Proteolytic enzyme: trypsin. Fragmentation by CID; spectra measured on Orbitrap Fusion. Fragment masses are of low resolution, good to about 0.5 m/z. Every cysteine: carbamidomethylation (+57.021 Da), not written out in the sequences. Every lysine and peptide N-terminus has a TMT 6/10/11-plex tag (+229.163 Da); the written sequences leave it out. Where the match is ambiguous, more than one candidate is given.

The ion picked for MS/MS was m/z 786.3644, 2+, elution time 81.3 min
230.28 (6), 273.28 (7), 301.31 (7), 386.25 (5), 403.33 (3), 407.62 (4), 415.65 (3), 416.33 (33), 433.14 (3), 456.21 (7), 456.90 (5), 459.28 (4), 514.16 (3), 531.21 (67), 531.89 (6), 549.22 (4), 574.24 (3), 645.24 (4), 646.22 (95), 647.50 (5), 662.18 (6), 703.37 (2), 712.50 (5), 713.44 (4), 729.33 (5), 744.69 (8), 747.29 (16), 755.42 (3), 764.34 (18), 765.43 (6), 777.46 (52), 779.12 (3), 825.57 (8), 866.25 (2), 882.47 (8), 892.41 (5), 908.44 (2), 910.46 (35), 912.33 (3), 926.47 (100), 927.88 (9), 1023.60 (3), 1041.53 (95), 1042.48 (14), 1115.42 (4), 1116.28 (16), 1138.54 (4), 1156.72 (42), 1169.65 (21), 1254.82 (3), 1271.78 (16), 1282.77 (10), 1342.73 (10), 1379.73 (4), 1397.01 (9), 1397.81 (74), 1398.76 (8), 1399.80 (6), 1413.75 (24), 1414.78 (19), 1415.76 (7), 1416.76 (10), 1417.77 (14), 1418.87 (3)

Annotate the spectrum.
403.33 y3 +LDR, 825.57 y6 +YMQ, 926.47 y7 +T, 1041.53 y8 +D, 1156.72 y9 +D, 1271.78 y10 +D, 301.31 b1 +A, 416.33 b2 +D, 646.22 b4 +DD, 747.29 b5 +T, 910.46 b6 +Y, 1169.65 b8 +MQ, 1282.77 b9 +L, 1397.81 b10 +D, 386.25 y3-NH3, 908.44 y7-H2O, 1138.54 y9-H2O, 729.33 b5-H2O, 892.41 b6-H2O, 1379.73 b10-H2O, 882.47 a6, 531.21 b3 or y4, 777.46 p-H2O^2, 1042.48 y8+i, 1398.76 b10+i

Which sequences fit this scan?
ADDDTYMQLDR [very strong, 99%]

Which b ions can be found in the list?
b1, b2, b4, b5, b6, b8, b9 and b10.